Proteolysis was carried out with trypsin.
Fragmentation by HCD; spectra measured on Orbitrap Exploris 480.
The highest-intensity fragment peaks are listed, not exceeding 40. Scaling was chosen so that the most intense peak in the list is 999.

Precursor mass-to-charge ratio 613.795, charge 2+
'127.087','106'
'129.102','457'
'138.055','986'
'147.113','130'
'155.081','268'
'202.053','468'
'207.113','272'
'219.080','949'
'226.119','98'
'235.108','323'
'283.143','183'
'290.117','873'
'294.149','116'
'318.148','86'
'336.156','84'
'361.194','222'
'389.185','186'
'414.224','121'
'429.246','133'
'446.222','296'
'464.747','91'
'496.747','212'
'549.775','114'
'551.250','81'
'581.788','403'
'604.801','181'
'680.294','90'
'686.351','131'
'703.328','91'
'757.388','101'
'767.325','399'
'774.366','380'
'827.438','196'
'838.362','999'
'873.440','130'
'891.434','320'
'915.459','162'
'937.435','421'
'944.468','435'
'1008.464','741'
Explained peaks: 207.113: a2; 235.108: b2; 318.148: b3-H2O; 336.156: b3; 389.185: y6-NH3²⁺; 414.224: y7-CH4SO²⁺; 446.222: y7²⁺; 464.747: y8-CH4SO²⁺; 496.747: y8²⁺; 827.438: y7-CH4SO; 891.434: y7
Suggested sequence: SFTPSKQEM[Oxidation]R
P(correct): 60%
Probably mixed in: AM[Oxidation]AVASEQEM[Oxidation]K/2 at m/z 613.77, with 147.113: y1; 219.080: b2; 290.117: b3; 294.149: y2; 551.250: y4; 680.294: y5; 767.325: y6; 838.362: y7; 937.435: y8; 1008.464: y9